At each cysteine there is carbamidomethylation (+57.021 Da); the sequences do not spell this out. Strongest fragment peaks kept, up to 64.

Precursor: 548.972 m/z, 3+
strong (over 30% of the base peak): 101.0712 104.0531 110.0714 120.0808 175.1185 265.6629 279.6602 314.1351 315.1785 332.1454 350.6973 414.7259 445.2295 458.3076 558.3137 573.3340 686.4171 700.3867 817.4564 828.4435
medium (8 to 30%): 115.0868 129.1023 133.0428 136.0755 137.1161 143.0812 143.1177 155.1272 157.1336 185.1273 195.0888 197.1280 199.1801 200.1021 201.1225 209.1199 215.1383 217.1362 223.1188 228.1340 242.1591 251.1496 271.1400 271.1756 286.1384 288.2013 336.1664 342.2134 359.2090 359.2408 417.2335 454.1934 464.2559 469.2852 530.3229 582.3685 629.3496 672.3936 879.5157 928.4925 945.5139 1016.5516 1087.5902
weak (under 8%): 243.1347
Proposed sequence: HGHLIAAQMLDVAIR (firm, 99%)
PTMs: none
Molecular formula: C72H121N23O19S
Theoretical neutral mass: 1643.8930 Da
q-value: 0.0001
Organism: Homo sapiens
Precursor neutral mass: 1643.894 Da
Peak labels: 101.0712 [immonium Q]; 104.0531 [immonium M]; 110.0714 [immonium H]; 115.0868 [internal AA-CO]; 143.0812 [internal AA]; 157.1336 [internal IA-CO]; 175.1185 [y1]; 185.1273 [internal IA]; 195.0888 [b2]; 200.1021 [internal AQ]; 223.1188 [b4++]; 251.1496 [internal HL]; 271.1400 [internal AAQ]; 271.1756 [y2-NH3]; 279.6602 [b5++]; 286.1384 [internal DVA]; 288.2013 [y2]; 314.1351 [b3-H2O]; 315.1785 [b6++]; 332.1454 [b3]; 342.2134 [y3-NH3]; 350.6973 [b7++]; 359.2408 [y3]; 414.7259 [b8++]; 417.2335 [a4]; 445.2295 [b4]; 458.3076 [y4]; 464.2559 [y8-H2O++]; 558.3137 [b5]; 573.3340 [y5]; 629.3496 [b6]; 672.3936 [a7]; 686.4171 [y6]; 700.3867 [b7]; 817.4564 [y7]; 828.4435 [b8]; 928.4925 [y8-NH3]; 945.5139 [y8]; 1016.5516 [y9]; 1087.5902 [y10]

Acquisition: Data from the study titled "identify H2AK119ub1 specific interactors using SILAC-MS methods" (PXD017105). Organism of origin: Homo sapiens. Sample conditions: strain: HEK293T; material: nuclear extract pull-down; extract: mononucleosome pull-down, in-gel digest; bait: H2AK119ub1 mononucleosome and unmodified H2A mononucleosome mixed. Digestion: trypsin. The measurements used Q Exactive as the mass spectrometer and HCD for fragmentation.